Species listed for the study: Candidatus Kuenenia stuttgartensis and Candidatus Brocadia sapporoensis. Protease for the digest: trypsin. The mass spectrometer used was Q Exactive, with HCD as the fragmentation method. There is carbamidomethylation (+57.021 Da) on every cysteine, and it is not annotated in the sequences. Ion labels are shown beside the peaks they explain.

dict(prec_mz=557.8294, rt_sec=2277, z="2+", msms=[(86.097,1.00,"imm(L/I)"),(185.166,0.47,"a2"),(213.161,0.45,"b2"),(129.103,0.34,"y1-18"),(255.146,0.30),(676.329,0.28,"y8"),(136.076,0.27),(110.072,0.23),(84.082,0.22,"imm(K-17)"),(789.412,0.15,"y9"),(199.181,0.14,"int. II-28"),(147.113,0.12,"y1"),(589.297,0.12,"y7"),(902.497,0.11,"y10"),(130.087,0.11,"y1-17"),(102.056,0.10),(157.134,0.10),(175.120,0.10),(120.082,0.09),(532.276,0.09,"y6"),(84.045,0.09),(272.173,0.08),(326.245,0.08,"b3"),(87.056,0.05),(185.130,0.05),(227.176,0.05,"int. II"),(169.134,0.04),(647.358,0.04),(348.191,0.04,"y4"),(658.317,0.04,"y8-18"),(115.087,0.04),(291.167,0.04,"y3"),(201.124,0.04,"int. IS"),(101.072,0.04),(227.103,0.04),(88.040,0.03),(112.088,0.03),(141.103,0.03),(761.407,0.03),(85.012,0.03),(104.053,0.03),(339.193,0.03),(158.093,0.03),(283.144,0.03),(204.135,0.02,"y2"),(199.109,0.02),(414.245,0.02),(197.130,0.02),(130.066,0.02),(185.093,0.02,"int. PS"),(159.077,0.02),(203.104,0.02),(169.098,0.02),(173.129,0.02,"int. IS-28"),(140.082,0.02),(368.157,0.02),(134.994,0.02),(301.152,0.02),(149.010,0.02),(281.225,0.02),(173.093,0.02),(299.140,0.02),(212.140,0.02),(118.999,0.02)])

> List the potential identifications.
IVIISGPSGSGK - 0.90; else LVIISGPSGSGK - 0.10

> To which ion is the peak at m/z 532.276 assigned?
That's y6 at m/z 532.276, in other words the last 6 residues (PSGSGK), charge 1+.

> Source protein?
Guanylate kinase (gmk, Q1Q4T3, Kuenenia stuttgartiensis), residues 4 to 15; number of other genes with the same peptide: 1.

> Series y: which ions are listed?
y1, y2, y3, y4, y6, y7, y8, y9 and y10.

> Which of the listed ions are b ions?
b2 and b3.